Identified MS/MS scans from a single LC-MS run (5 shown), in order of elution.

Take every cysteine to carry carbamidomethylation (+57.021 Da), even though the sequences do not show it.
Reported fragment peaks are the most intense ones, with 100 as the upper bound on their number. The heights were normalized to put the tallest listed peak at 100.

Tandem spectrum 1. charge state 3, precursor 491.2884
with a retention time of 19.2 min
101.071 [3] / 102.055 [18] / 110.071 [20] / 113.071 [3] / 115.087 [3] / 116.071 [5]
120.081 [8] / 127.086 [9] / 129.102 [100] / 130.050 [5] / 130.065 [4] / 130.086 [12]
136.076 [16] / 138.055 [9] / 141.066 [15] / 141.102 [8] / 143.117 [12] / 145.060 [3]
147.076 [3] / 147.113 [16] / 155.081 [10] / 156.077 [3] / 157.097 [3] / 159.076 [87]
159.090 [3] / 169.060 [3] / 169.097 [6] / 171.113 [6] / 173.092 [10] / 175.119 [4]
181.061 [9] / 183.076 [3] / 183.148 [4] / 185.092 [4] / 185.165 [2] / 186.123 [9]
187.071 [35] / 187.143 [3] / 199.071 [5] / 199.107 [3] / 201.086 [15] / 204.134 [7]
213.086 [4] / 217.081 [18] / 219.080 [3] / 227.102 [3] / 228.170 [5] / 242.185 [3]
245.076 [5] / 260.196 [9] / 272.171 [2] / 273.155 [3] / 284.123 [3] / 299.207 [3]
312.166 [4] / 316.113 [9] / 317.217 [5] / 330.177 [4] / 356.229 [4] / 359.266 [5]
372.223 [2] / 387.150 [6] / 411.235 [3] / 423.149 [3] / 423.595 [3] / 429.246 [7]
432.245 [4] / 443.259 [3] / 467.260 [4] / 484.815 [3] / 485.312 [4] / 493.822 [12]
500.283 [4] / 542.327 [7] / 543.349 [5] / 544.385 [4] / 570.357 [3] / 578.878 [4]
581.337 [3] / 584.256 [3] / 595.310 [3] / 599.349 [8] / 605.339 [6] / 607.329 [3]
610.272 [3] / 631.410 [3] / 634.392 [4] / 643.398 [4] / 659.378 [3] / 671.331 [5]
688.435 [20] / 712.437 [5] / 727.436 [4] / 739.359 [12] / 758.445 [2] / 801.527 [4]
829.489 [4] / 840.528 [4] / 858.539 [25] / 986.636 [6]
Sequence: DAEAVKGIGSGKVLK
Match confidence: 99%
Molecular formula: C64H114N18O21; Precursor error: +1.9 ppm; Protein: Legumain (LGMN, Q99538); Protein positions: 120-134; Order not shown by the fragments: D1-A2, G11-K12
Annotation: 102.055 imm E; 129.102 y(1)-H2O; 130.086 y(1)-NH3; 147.113 y(1); 159.076 a(2); 169.060 b(2)-H2O; 187.071 b(2); 242.185 y(2)-H2O; 260.196 y(2); 273.155 SGK internal; 299.207 AVK internal; 316.113 b(3); 330.177 GSGK internal; 356.229 AVKG internal; 359.266 y(3); 372.223 SGKV internal; 387.150 b(4); 484.815 y(10)-H2O++; 485.312 y(10)-NH3++; 493.822 y(10)++; 543.349 y(11)++; 544.385 y(5); 570.357 y(12)-NH3++; 578.878 y(12)++; 631.410 y(6); 634.392 y(13)-H2O++; 643.398 y(13)++; 671.331 b(7); 688.435 y(7); 801.527 y(8); 840.528 y(9)-H2O; 858.539 y(9); 986.636 y(10)

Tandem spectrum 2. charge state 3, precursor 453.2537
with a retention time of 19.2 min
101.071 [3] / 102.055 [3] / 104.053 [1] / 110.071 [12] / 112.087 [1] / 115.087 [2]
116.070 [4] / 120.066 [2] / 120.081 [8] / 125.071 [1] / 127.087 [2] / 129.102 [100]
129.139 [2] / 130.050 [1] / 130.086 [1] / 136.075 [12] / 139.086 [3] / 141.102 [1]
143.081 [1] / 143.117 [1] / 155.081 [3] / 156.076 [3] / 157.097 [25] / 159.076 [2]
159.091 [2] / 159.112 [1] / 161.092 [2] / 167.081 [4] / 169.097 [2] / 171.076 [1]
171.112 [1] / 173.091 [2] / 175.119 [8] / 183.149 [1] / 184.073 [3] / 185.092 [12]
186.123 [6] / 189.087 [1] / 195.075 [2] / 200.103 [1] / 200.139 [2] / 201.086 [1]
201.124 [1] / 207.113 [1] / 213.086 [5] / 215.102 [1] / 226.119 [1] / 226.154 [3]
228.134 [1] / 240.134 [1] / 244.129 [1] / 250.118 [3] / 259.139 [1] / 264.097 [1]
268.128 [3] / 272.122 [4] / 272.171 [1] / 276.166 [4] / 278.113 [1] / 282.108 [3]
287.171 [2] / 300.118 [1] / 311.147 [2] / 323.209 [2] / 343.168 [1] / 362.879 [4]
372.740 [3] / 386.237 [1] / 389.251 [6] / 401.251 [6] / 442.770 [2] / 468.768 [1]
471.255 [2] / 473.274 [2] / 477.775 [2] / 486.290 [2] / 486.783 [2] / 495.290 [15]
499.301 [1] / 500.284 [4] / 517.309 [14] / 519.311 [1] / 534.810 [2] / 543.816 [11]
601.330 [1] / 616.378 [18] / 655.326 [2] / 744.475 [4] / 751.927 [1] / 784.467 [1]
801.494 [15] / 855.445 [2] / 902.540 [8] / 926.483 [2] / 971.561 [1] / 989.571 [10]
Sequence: GVDPSTGKVQLTR
Match confidence: 99%
Molecular formula: C57H100N18O20; Precursor error: +2.3 ppm; Protein: Synaptotagmin-11 (SYT11, Q9BT88); Protein positions: 267-279; Order not shown by the fragments: G1-V2
Annotation: 101.071 imm Q; 112.087 imm R-NH3; 129.102 a(2); 139.086 b(2)-H2O; 157.097 b(2); 159.076 TG internal; 161.092 ST-CO internal; 167.081 PS-H2O internal; 171.076 ST-H2O internal; 175.119 y(1); 185.092 PS internal; 186.123 y(3)-H2O++; 189.087 ST internal; 200.139 VQ-CO internal; 213.086 DP internal; 215.102 VD internal; 228.134 VQ internal; 244.129 a(3); 259.139 y(2)-NH3; 272.122 b(3); 276.166 y(2); 282.108 DPS-H2O internal; 287.171 TGK internal; 300.118 DPS internal; 362.879 y(10)+++; 372.740 y(6)++; 386.237 TGKV internal; 389.251 y(3); 401.251 y(7)++; 442.770 y(8)-H2O++; 471.255 PSTGK internal; 486.290 y(9)-H2O++; 495.290 y(9)++; 499.301 y(4)-H2O; 500.284 y(4)-NH3; 517.309 y(4); 534.810 y(10)-H2O++; 543.816 y(10)++; 601.330 y(11)++; 616.378 y(5); 744.475 y(6); 784.467 y(7)-NH3; 801.494 y(7); 902.540 y(8); 971.561 y(9)-H2O; 989.571 y(9)

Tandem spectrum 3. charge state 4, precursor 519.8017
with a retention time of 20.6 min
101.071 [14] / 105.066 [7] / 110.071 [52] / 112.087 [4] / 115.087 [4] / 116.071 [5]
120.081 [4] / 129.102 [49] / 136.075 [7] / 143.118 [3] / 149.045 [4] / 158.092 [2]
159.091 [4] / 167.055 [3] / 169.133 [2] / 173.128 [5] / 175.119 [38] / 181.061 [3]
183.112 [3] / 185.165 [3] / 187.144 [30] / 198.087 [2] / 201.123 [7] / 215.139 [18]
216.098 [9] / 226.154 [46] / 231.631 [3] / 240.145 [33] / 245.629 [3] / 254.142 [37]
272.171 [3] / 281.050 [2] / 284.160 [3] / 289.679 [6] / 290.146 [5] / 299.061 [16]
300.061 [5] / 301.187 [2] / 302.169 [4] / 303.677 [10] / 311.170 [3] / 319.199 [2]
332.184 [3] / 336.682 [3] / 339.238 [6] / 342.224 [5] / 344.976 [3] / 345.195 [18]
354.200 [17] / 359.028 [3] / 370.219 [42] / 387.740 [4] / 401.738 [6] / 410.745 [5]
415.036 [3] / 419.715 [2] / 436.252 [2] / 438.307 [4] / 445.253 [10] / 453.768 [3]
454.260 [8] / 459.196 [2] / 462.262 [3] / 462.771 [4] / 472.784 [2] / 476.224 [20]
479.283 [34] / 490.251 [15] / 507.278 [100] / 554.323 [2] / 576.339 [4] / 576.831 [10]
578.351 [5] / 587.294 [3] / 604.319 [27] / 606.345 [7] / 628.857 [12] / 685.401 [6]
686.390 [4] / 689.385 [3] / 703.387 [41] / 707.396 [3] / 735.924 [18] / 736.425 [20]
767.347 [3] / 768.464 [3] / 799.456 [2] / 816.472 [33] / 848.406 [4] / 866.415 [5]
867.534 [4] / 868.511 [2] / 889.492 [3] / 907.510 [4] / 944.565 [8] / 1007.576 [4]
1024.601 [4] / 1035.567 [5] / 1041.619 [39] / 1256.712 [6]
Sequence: RVNHVTLSQPKIVKWDR
Match confidence: 99%
Molecular formula: C93H154N30O24; Precursor error: +1.2 ppm; Protein: Beta-2-microglobulin (B2M, P61769); Protein positions: 101-117; Order not shown by the fragments: R1-N3
Annotation: 101.071 imm Q; 110.071 imm H; 112.087 imm R-NH3; 120.081 b(2)-NH3++; 158.092 y(1)-NH3; 159.091 imm W; 173.128 VT-CO internal; 175.119 y(1); 183.112 VT-H2O internal; 187.144 TL-CO internal; 198.087 SQ-H2O internal; 201.123 VT internal; 215.139 TL internal; 216.098 SQ internal; 226.154 PK internal; 245.629 b(4)-NH3++; 254.142 b(4)++; 284.160 TLS-H2O internal; 290.146 y(2); 302.169 TLS internal; 303.677 b(5)++; 339.238 PKI internal; 342.224 a(3); 345.195 b(6)-H2O++; 354.200 b(6)++; 370.219 b(3); 401.738 b(7)-H2O++; 410.745 b(7)++; 438.307 PKIV internal; 445.253 b(8)-H2O++; 454.260 b(8)++; 459.196 y(3)-NH3; 472.784 y(7)++; 476.224 y(3); 479.283 a(4); 490.251 b(4)-NH3; 507.278 b(4); 576.339 y(9)-H2O++; 576.831 y(9)-NH3++; 578.351 a(5); 587.294 y(4)-NH3; 604.319 y(4); 606.345 b(5); 628.857 y(10)++; 685.401 y(11)++; 689.385 b(6)-H2O; 703.387 y(5); 707.396 b(6); 735.924 y(12)++; 736.425 y(12)++ M+1; 816.472 y(6); 889.492 b(8)-H2O; 907.510 b(8); 944.565 y(7); 1007.576 a(9); 1024.601 y(8)-NH3; 1035.567 b(9); 1041.619 y(8); 1256.712 y(10)

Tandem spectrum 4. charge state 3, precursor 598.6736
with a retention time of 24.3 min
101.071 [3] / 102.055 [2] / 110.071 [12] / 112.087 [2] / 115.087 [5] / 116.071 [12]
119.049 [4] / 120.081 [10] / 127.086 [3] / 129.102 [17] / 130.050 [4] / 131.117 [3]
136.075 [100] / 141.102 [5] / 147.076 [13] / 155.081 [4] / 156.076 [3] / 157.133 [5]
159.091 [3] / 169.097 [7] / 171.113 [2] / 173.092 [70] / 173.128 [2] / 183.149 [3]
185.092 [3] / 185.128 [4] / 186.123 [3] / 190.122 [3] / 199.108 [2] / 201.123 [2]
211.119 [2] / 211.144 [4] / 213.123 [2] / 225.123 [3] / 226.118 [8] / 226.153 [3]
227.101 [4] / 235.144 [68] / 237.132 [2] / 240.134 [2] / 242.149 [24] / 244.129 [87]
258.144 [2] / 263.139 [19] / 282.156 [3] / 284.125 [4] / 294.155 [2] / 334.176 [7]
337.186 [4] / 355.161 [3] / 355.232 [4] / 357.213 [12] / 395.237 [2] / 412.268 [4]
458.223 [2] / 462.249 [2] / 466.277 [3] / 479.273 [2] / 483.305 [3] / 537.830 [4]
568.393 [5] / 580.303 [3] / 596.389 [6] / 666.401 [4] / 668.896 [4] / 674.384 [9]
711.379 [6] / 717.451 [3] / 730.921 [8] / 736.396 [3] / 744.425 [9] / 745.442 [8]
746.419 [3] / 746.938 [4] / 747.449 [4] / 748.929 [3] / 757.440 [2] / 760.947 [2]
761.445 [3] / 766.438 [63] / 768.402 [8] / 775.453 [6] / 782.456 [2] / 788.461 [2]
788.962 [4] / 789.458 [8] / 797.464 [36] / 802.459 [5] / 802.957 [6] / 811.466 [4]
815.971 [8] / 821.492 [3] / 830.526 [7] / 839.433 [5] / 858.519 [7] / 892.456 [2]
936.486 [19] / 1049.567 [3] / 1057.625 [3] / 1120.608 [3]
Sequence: YVAIARALPAGPRPSTPG
Match confidence: 99%
Molecular formula: C81H132N24O22; Precursor error: +2.3 ppm; Protein: C-C chemokine receptor type 10 (CCR10, P46092); Protein positions: 139-156; Order not shown by the fragments: A5-R6, P12-R13, P14-S15, P17-G18
Annotation: 112.087 imm R-NH3; 136.075 imm Y; 141.102 PA-CO internal; 155.081 y(2)-H2O; 157.133 AI-CO internal; 169.097 PA internal; 171.113 VA internal; 173.092 y(2); 183.149 LP-CO internal; 185.092 PS internal; 185.128 AI internal; 199.108 TP internal; 211.144 LP internal; 226.118 PAG internal; 235.144 a(2); 263.139 b(2); 334.176 b(3); 355.232 VAIA internal; 412.268 AIAR internal; 458.223 y(5); 479.273 PAGPR internal; 668.896 b(13)++; 674.384 y(14)++; 711.379 y(7); 730.921 y(15)++; 745.442 b(7); 757.440 y(16)-H2O++; 760.947 b(15)++; 761.445 b(15)++ M+1; 766.438 y(16)++; 768.402 y(8); 802.459 b(16)-H2O++; 802.957 b(16)-NH3++; 811.466 b(16)++; 815.971 y(17)++; 830.526 a(8); 839.433 y(9); 858.519 b(8); 936.486 y(10); 1049.567 y(11); 1120.608 y(12)

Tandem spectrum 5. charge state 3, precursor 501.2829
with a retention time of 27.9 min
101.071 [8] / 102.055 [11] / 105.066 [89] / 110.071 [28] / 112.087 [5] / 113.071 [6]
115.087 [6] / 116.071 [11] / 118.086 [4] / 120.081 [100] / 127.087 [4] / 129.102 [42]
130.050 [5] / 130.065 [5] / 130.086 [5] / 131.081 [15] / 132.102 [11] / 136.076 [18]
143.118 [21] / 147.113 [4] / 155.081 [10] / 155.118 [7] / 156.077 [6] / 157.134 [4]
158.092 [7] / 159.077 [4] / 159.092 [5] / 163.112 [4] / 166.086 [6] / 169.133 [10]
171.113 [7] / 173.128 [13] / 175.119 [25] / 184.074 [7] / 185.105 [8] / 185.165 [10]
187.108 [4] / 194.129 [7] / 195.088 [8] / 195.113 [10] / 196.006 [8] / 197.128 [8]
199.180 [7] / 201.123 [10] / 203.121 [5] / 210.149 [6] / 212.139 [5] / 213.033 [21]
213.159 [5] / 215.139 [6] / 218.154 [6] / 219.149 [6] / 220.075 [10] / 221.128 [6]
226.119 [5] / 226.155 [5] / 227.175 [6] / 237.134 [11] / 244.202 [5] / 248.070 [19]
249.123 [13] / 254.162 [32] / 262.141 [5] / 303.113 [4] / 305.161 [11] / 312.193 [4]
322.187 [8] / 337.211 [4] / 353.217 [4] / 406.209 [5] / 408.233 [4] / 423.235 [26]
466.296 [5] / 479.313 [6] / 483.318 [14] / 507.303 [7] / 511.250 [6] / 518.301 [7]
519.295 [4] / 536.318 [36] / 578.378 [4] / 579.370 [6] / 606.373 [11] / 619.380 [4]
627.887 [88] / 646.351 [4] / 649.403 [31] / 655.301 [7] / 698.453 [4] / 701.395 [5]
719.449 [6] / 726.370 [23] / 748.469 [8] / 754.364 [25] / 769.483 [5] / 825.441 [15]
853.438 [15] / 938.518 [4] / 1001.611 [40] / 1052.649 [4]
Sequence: SCPRPGVVLLTFR
Match confidence: 99%
Molecular formula: C67H112N20O17S; Precursor error: +2.2 ppm; Protein: C-C motif chemokine 22 (CCL22, O00626); Protein positions: 59-71; Order not shown by the fragments: S1-C2, P3-R4, P5-G6
Annotation: 112.087 imm R-NH3; 120.081 imm F; 158.092 y(1)-NH3; 175.119 y(1); 220.075 a(2); 248.070 b(2); 305.161 y(2)-NH3; 322.187 y(2); 353.217 PGVV internal; 406.209 y(3)-NH3; 408.233 PRPG internal; 423.235 y(3); 507.303 PRPGV internal; 518.301 y(4)-H2O; 519.295 y(4)-NH3; 536.318 y(4); 606.373 PRPGVV internal; 619.380 y(11)-NH3++; 627.887 y(11)++; 649.403 y(5); 655.301 b(6); 726.370 a(7); 748.469 y(6); 754.364 b(7); 825.441 a(8); 853.438 b(8); 1001.611 y(9)

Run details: Origin (species): Homo sapiens. Spectra were acquired by HCD fragmentation.